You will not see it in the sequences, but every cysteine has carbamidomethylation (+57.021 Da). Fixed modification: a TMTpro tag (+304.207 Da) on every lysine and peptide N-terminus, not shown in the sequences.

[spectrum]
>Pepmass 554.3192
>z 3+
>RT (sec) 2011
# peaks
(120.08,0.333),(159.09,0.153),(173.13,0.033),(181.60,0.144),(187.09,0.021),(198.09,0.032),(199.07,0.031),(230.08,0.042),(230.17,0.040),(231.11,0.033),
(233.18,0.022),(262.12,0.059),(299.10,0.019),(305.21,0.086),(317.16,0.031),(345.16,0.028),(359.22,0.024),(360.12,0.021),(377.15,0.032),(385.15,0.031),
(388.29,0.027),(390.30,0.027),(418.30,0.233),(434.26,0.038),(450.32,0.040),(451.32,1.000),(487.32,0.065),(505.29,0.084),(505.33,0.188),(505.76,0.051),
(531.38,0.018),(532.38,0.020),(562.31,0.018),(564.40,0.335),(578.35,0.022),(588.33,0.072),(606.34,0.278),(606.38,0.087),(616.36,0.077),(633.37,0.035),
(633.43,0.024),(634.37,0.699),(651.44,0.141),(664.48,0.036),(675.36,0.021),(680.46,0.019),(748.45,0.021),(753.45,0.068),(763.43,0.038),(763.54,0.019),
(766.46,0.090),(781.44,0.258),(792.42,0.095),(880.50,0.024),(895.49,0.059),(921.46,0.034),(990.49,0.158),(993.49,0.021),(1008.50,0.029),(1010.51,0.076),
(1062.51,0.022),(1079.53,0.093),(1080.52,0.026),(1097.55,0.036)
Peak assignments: 451.32: y1; 564.40: y2; 651.44: y3; 766.46: y4; 880.50: y5; 418.30: b1; 505.33: b2; 634.37: b3; 781.44: b4; 895.49: b5; 1010.51: b6; 1097.55: b7; 633.43: y3-H2O; 748.45: y4-H2O; 487.32: b2-H2O; 616.36: b3-H2O; 763.43: b4-H2O; 993.49: b6-NH3; 1079.53: b7-H2O; 1080.52: b7-NH3; 390.30: a1; 606.38: a3; 753.45: a4; 230.08: int(ND); 262.12: int(FN); 377.15: int(FND); 120.08: immonium F; 305.21: whole tag
ID: LSEFNDSLK
Posterior probability: 99%
Modified residues: only the fixed ones
Molecular formula: C62[13C]14H123N13[15N]4O23
Mass error: +1.7 ppm
Share of listed intensity explained: 70%
Bond coverage: 8 of 8
Protein: Protein LZIC (Lzic, Q8K3C3)
Residues: 53-61
Organism: Mus musculus

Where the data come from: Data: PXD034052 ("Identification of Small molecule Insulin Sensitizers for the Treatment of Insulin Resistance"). The sample derives from Mus musculus. Sample conditions: multiplex: pooled TMTpro-16plex channels of mixed experimental conditions. Proteins were cut into peptides with trypsin. Run on Orbitrap Eclipse, fragmented with HCD.